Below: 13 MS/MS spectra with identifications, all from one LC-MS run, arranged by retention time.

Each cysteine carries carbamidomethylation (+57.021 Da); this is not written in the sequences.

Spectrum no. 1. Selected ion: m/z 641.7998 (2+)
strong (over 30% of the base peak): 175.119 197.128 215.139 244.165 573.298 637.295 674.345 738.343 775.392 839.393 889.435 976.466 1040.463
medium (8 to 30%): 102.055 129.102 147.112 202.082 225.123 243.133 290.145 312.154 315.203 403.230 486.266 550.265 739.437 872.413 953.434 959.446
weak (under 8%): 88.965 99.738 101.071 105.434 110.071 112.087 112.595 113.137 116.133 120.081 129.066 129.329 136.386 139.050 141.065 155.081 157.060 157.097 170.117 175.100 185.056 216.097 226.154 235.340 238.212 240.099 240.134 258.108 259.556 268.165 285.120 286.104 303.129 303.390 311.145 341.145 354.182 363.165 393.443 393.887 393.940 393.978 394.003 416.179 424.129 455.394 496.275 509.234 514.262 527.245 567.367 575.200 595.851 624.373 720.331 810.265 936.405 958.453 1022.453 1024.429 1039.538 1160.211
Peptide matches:
* ELSNTTSM[Oxidation]IDR - 0.99
Interpreted peaks: 175.119 (y1); 290.145 (y2); 403.230 (y3); 550.265 (y4); 637.295 (y5); 738.343 (y6); 839.393 (y7); 953.434 (y8); 1040.463 (y9); 243.133 (b2); 486.266 (y4-CH4SO); 573.298 (y5-CH4SO); 674.345 (y6-CH4SO); 720.331 (y6-H2O); 775.392 (y7-CH4SO); 889.435 (y8-CH4SO); 936.405 (y8-NH3); 976.466 (y9-CH4SO); 1022.453 (y9-H2O); 225.123 (b2-H2O); 312.154 (b3-H2O); 527.245 (b5-H2O); 102.055 (a1); 215.139 (a2); 202.082 (SN internal); 216.097 (NT internal); 285.120 (SNT-H2O internal); 303.129 (SNT internal); 112.087 (imm R-NH3)

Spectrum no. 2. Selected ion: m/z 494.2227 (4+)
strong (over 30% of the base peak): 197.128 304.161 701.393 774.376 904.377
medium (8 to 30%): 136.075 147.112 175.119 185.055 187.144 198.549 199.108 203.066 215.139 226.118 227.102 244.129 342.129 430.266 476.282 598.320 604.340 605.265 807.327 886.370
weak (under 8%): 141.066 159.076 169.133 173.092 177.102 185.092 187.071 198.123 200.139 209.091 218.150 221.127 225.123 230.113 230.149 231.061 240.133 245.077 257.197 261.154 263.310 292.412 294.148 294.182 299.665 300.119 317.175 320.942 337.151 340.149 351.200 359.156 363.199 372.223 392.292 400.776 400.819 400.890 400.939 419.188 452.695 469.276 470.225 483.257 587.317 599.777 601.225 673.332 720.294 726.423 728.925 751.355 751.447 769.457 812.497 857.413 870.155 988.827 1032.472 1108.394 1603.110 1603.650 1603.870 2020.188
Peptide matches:
* EIDDPEDKKPSDWDER - 0.99
Interpreted peaks: 175.119 (y1); 304.161 (y2); 419.188 (y3); 605.265 (y4); 720.294 (y5); 807.327 (y6); 904.377 (y7); 452.695 (y7(2+)); 1032.472 (y8); 751.355 (y12(2+)); 886.370 (y7-H2O); 225.123 (b2-H2O); 340.149 (b3-H2O); 215.139 (a2); 300.119 (PSD internal); 342.129 (DPE internal); 372.223 (DKK internal); 469.276 (DKKP internal); 470.225 (PEDK internal); 598.320 (PEDKK internal); 601.225 (PSDWD internal)

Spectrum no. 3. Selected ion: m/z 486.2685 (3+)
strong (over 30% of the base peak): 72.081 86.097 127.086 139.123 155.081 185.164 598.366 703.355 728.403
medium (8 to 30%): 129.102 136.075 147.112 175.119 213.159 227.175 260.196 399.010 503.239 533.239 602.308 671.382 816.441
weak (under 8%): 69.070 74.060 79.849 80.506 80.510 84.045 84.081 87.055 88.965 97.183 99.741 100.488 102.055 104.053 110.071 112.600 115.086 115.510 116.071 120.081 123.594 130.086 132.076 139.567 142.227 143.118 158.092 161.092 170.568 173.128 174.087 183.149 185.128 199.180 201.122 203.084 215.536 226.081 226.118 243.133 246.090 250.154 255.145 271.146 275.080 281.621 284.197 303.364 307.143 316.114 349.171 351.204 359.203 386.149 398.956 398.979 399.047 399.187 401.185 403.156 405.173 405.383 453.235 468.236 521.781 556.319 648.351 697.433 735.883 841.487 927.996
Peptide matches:
* VIAMNSIGPSKPSR - 0.99
Interpreted peaks: 175.119 (y1); 359.203 (y3); 671.382 (y6); 728.403 (y7); 841.487 (y8); 521.781 (y10(2+)); 213.159 (b2); 284.197 (b3); 158.092 (y1-NH3); 556.319 (y5-H2O); 185.164 (a2); 72.081 (imm V); 84.081 (imm K-NH3); 86.097 (imm L/I); 87.055 (imm N); 104.053 (imm M)

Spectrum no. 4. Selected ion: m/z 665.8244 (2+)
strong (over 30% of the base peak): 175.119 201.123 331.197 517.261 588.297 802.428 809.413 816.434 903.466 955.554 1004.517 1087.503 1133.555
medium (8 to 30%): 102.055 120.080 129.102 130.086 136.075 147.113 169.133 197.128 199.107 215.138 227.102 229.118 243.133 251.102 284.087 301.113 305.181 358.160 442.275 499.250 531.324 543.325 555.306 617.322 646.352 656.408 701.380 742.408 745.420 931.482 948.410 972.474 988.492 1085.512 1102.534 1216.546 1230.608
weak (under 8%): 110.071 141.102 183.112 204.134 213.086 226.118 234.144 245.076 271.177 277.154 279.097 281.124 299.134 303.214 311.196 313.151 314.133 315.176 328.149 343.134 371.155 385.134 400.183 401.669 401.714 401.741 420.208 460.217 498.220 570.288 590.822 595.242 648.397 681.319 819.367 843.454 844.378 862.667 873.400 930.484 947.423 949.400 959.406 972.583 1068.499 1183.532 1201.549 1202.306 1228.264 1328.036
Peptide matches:
* DINGETIAPDTGK - 0.99
Interpreted peaks: 147.113 (y1); 204.134 (y2); 305.181 (y3); 420.208 (y4); 517.261 (y5); 588.297 (y6); 701.380 (y7); 802.428 (y8); 401.714 (y8(2+)); 988.492 (y10); 1102.534 (y11); 229.118 (b2); 400.183 (b4); 129.102 (y1-H2O); 130.086 (y1-NH3); 499.250 (y5-H2O); 570.288 (y6-H2O); 1085.512 (y11-NH3); 201.123 (a2); 301.113 (NGE internal); 314.133 (PDT internal); 371.155 (PDTG internal); 102.055 (imm E)
Likely co-fragmented peptide: VPETSCITPAVR (2+), giving 175.119 (y1); 197.128 (b2); 442.275 (y4); 543.325 (y5); 656.408 (y6); 816.434 (y7); 903.466 (y8); 1004.517 (y9); 1133.555 (y10); 1230.608 (y11)

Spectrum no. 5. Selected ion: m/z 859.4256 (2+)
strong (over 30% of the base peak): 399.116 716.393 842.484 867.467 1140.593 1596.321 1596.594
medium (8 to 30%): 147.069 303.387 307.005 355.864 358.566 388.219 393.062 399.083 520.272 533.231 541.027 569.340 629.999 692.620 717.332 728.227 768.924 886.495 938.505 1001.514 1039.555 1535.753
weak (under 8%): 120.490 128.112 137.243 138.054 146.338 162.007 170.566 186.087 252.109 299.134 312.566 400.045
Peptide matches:
* ASANAYTTAPSNPPSIR - 0.90
Interpreted peaks: 569.340 (y5); 867.467 (y8); 938.505 (y9); 1039.555 (y10); 520.272 (y10(2+)); 1140.593 (y11); 299.134 (PSN internal)

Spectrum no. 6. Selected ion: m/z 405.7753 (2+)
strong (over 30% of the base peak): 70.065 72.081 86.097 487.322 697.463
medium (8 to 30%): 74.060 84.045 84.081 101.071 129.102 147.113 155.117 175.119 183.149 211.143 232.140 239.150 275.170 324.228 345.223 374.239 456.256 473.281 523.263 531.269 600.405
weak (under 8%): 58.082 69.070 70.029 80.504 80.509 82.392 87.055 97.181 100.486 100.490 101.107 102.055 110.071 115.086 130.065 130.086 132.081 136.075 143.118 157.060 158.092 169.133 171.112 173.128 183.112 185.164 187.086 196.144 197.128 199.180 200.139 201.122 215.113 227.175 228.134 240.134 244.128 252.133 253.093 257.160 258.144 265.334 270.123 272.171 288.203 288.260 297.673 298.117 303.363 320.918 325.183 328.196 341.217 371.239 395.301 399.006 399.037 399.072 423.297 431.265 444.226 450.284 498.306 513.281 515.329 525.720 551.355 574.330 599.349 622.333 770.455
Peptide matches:
* IPIIVQK - 0.99
Interpreted peaks: 147.113 (y1); 275.170 (y2); 374.239 (y3); 487.322 (y4); 600.405 (y5); 697.463 (y6); 211.143 (b2); 324.228 (b3); 129.102 (y1-H2O); 130.086 (y1-NH3); 257.160 (y2-H2O); 258.144 (y2-NH3); 183.149 (a2); 199.180 (II-CO internal); 200.139 (VQ-CO internal); 227.175 (II internal); 228.134 (VQ internal); 341.217 (IVQ internal); 423.297 (PIIV internal); 551.355 (PIIVQ internal); 70.065 (imm P); 72.081 (imm V); 84.045 (imm Q-NH3); 84.081 (imm K-NH3); 86.097 (imm L/I); 101.071 (imm Q); 101.107 (imm K)
Likely co-fragmented peptide: EWKPVTQLGR (3+), giving 175.119 (y1); 232.140 (y2); 345.223 (y3); 444.226 (b3); 473.281 (y4); 574.330 (y5); 770.455 (y7)

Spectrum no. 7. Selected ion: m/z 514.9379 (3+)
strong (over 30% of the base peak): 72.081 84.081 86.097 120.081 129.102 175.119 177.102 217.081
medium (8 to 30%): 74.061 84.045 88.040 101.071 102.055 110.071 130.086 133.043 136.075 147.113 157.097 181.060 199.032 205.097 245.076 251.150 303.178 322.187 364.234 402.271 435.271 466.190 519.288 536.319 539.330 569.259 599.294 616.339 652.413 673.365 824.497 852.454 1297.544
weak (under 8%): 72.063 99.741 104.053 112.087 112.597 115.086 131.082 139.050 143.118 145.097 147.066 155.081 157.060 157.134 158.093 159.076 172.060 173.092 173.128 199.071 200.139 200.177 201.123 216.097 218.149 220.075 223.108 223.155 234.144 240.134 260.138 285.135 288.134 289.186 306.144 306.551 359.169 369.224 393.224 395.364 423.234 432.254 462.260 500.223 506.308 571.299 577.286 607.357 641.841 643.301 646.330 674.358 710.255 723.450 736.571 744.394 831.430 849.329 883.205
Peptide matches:
* FHASGVLSAGPSASVR - 0.99
Interpreted peaks: 175.119 (y1); 432.254 (y4); 519.288 (y5); 616.339 (y6); 673.365 (y7); 744.394 (y8); 831.430 (y9); 285.135 (b2); 500.223 (b5); 599.294 (b6); 158.093 (y1-NH3); 571.299 (a6); 216.097 (ASG internal); 72.081 (imm V); 86.097 (imm L/I); 110.071 (imm H); 112.087 (imm R-NH3); 120.081 (imm F)
Likely co-fragmented peptide: GFTALHLAAK (2+), giving 147.113 (y1); 205.097 (b2); 218.149 (y2); 289.186 (y3); 306.144 (b3); 402.271 (y4); 539.330 (y5); 652.413 (y6); 723.450 (y7); 824.497 (y8)

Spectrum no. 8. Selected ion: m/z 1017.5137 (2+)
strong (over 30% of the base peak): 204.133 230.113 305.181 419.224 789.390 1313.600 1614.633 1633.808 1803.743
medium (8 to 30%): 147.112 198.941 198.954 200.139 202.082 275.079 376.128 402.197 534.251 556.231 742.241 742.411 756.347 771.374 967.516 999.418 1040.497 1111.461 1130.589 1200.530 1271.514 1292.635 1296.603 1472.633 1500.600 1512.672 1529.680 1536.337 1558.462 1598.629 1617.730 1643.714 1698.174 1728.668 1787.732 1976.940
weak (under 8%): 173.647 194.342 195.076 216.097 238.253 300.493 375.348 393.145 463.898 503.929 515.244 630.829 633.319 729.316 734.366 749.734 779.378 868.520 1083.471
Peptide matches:
* SNAKPSTFAYPQPLQQEK - 0.90
Interpreted peaks: 147.112 (y1); 742.411 (y6); 967.516 (y8); 1130.589 (y9); 1633.808 (y14); 202.082 (b2); 534.251 (b10(2+)); 1292.635 (b12); 515.244 (y4-NH3)

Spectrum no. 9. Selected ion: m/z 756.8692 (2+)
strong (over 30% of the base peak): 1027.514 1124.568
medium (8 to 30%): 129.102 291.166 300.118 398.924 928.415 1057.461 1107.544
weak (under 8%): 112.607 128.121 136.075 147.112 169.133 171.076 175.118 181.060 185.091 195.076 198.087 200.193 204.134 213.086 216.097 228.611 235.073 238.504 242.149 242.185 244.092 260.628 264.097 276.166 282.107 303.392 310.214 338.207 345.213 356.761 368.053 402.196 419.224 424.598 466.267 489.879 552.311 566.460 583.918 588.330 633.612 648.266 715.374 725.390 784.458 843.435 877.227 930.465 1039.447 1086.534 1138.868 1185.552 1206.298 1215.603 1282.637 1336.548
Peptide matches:
* ETSAPPSQYYLTR - 0.99
Interpreted peaks: 175.118 (y1); 276.166 (y2); 552.311 (y4); 715.374 (y5); 843.435 (y6); 930.465 (y7); 1027.514 (y8); 1124.568 (y9); 1282.637 (y11); 1107.544 (y9-NH3); 213.086 (b2-H2O); 300.118 (b3-H2O); 185.091 (PS internal); 198.087 (SQ-H2O internal); 216.097 (SQ internal); 136.075 (imm Y)

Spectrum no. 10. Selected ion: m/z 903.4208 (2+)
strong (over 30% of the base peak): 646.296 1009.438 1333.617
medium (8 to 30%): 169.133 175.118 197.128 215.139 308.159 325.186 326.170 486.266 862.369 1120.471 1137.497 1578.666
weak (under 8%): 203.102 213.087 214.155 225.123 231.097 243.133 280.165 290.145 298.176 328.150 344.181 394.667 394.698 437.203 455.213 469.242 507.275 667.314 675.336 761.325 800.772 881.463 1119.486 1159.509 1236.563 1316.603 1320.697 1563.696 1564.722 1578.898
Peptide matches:
* ELTEPVQFTDCPVDR - 0.99
Interpreted peaks: 175.118 (y1); 290.145 (y2); 486.266 (y4); 646.296 (y5); 761.325 (y6); 862.369 (y7); 1009.438 (y8); 1137.497 (y9); 1236.563 (y10); 1333.617 (y11); 667.314 (y11(2+)); 1563.696 (y13); 243.133 (b2); 344.181 (b3); 469.242 (y4-NH3); 1119.486 (y9-H2O); 1120.471 (y9-NH3); 1316.603 (y11-NH3); 225.123 (b2-H2O); 326.170 (b3-H2O); 455.213 (b4-H2O); 215.139 (a2); 169.133 (PV-CO internal); 197.128 (PV internal); 203.102 (TE-CO internal); 213.087 (TE-H2O internal); 231.097 (TE internal); 325.186 (PVQ internal); 328.150 (TEP internal)

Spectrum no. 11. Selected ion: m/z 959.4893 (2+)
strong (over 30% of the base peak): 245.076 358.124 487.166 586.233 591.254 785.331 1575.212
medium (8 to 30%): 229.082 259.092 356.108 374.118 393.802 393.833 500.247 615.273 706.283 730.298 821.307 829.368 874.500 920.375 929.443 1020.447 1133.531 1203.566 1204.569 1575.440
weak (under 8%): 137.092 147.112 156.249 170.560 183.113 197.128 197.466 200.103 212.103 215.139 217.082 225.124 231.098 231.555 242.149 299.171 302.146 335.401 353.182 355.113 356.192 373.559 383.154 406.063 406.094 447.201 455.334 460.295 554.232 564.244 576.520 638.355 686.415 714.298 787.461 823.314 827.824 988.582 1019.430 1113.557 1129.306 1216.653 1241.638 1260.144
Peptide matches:
* ELQTTENDLSTLNQIAK - 0.90
Interpreted peaks: 147.112 (y1); 686.415 (y6); 787.461 (y7); 874.500 (y8); 1216.653 (y11); 225.124 (b2-H2O); 353.182 (b3-H2O); 215.139 (a2)

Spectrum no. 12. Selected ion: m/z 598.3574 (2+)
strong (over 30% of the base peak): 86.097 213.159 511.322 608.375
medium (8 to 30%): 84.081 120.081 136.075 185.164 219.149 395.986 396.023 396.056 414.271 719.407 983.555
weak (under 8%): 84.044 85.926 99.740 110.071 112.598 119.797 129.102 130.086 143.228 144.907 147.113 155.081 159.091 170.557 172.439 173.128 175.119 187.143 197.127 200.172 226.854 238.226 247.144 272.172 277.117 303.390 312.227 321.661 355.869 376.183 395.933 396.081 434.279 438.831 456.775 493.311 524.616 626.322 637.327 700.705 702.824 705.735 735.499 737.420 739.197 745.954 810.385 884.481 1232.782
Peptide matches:
* VLVFEPPPGIK - 0.99
Interpreted peaks: 147.113 (y1); 414.271 (y4); 511.322 (y5); 608.375 (y6); 737.420 (y7); 884.481 (y8); 983.555 (y9); 213.159 (b2); 312.227 (b3); 129.102 (y1-H2O); 130.086 (y1-NH3); 719.407 (y7-H2O); 185.164 (a2); 155.081 (PG internal); 219.149 (VF-CO internal); 247.144 (VF internal); 277.117 (FE internal); 84.044 (imm E-H2O); 84.081 (imm K-NH3); 86.097 (imm L/I); 120.081 (imm F)

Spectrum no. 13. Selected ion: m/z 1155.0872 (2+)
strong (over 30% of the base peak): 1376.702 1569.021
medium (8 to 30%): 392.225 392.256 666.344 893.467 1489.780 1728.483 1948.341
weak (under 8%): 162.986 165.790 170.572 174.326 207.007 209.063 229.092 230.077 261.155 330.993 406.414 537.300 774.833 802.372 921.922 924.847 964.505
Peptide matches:
* VTIDNNYLPDSLAGGIELYNK - 0.90
Interpreted peaks: 261.155 (y2); 537.300 (y4); 666.344 (y5); 893.467 (y8); 964.505 (y9); 1376.702 (y13); 1489.780 (y14); 802.372 (b7-H2O); 229.092 (NN internal); 230.077 (DN internal)

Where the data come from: The material is from Schistosoma mansoni. Recorded for this sample: material: esophageal fragment of adult worm; time: adult, 45 days after mouse infection. Protease for the digest: trypsin. MS/MS acquired on Q Exactive HF.